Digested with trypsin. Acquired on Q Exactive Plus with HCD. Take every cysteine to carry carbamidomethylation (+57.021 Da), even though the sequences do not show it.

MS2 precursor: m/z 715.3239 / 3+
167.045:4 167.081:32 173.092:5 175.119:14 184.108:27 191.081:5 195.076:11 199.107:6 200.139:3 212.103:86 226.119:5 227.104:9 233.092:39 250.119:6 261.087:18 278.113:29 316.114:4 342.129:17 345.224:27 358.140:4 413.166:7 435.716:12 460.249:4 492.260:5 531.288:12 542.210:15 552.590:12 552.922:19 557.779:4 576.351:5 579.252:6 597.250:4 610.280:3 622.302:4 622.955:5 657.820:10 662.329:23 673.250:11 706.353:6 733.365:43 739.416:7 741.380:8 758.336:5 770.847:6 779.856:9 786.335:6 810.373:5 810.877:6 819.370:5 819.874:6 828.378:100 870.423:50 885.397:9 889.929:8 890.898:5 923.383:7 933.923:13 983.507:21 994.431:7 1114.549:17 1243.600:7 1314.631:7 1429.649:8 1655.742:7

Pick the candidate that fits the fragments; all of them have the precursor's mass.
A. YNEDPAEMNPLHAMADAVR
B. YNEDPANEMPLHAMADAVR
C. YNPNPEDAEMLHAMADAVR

Answer: C, YNPNPEDAEMLHAMADAVR. Looking at matched b and y ions, we get 12 for A, 12 for B and 23 for C.

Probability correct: 99%
What each peak is:
175.12 → y1
345.22 → y3
460.25 → y4
531.29 → y5
662.33 → y6
733.37 → y7
870.42 → y8
435.72 → y8²⁺
983.51 → y9
492.26 → y9²⁺
1114.55 → y10
557.78 → y10²⁺
1243.60 → y11
622.30 → y11²⁺
1314.63 → y12
657.82 → y12²⁺
1429.65 → y13
779.86 → y14²⁺
1655.74 → y15
828.38 → y15²⁺
885.40 → y16²⁺
933.92 → y17²⁺
622.96 → y17³⁺
278.11 → b2
770.85 → y14-H2O²⁺
819.37 → y15-H2O²⁺
819.87 → y15-NH3²⁺
261.09 → b2-NH3
358.14 → b3-NH3
250.12 → a2
184.11 → internal-NP-CO
199.11 → internal-PE-CO
212.10 → internal-NP
227.10 → internal-PE
316.11 → internal-EDA
342.13 → internal-PED
413.17 → internal-PEDA
542.21 → internal-PEDAE
673.25 → internal-PEDAEM